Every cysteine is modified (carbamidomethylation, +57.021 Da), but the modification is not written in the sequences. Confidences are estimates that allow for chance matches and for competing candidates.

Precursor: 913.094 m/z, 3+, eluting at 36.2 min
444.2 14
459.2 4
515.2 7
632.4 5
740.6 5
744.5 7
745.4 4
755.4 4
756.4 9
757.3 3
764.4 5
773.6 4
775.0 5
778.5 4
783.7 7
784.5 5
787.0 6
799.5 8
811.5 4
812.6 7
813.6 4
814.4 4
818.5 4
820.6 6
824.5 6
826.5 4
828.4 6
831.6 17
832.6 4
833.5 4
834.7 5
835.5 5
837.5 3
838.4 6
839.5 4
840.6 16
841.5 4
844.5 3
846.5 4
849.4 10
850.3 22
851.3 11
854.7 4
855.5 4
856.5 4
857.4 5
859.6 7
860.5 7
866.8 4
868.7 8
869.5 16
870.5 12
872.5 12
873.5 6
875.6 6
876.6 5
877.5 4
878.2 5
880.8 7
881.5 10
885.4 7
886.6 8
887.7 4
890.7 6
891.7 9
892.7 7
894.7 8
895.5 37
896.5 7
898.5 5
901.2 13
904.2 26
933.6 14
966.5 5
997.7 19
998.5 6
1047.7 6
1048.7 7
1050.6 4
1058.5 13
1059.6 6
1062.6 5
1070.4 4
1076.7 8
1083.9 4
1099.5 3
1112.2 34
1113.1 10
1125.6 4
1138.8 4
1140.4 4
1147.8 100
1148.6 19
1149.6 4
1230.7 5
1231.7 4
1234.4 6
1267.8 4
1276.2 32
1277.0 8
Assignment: HSQHSFLEPEASESIWKTGAAPCPA
Confidence: almost certain
Other candidates: n/a
PTMs: only the fixed ones | Molecular formula: C120H177N33O39S | Theoretical neutral mass: 2736.2602 Da | Share of listed intensity explained: 36% | Backbone bonds with an ion: 9 of 24 | Measured neutral mass: 2736.260 Da | Termini: one end was not made by the enzyme | Order not shown by the fragments: H1-L7, P9-I15, T18-G19, P22-C23, P24-A25
Explained peaks: y4 at 444.2 | y5 at 515.2 | y8 at 744.5 | y8 13C at 745.4 | b15-H2O^2 at 831.6 | b7 at 837.5 | b15^2 at 840.6 | y9 at 872.5 | y9 13C at 873.5 | b16^2 at 933.6 | b8 at 966.5 | b17^2 at 997.7 | y10 at 1058.5 | y10 13C at 1059.6 | b19^2 at 1076.7 | b20^2 at 1112.2 | b21^2 at 1147.8 | b23^2 at 1276.2

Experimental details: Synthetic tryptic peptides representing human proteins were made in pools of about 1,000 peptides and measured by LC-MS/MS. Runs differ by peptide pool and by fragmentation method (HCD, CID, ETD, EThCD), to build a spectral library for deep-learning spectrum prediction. MS instrument: Orbitrap Fusion ETD | fragmentation: CID. Expect fragment mass errors of up to 0.5 m/z. Origin: chemical peptide synthesis.